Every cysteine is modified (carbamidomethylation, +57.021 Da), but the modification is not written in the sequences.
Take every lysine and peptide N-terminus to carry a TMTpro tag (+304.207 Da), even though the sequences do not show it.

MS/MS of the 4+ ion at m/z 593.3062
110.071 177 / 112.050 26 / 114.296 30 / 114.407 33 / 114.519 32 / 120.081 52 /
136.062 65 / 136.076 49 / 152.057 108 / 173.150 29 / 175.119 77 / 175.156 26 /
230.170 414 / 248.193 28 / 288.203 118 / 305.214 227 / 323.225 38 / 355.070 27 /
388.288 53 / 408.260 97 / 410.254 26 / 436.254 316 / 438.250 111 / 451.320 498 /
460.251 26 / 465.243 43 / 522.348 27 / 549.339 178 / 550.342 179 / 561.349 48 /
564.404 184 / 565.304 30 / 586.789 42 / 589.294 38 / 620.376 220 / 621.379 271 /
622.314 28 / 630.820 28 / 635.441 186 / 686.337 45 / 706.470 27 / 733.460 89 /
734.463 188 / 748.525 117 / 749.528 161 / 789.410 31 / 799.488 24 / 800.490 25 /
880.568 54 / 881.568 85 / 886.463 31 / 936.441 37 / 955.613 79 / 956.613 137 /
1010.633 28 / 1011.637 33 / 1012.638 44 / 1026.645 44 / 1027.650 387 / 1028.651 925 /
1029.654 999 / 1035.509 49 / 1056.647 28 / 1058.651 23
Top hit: MEGGGAEVHAQLPSLEGDLR, 90%
Modifications: only the fixed ones
Formula: C94[13C]7H165N27[15N]2O34S
Cleavages seen: 12 of 19
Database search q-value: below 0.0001
Protein: Neuroblast differentiation-associated protein AHNAK (AHNAK, Q09666)
Position in protein: 5248-5267
Protein's organism: Homo sapiens
Precursor neutral mass: 2369.196 Da
Interpreted peaks: 110.071 -> immonium H | 175.119 -> y1+ | 288.203 -> y2+ | 305.214 -> cleaved tag | 408.260 -> a1+ | 436.254 -> b1+ | 460.251 -> y4+ | 586.789 -> b9++ | 589.294 -> y5+ | 622.314 -> b3+ | 686.337 -> b11++ | 789.410 -> y7+ | 886.463 -> y8+ | 936.441 -> b7+ | 1035.509 -> b8+

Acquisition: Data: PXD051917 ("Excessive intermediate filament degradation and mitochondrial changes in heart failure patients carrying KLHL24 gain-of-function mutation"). Sample source (organism): Homo sapiens. Enzyme used for proteolysis: trypsin. Acquisition: HCD on Orbitrap Exploris 480.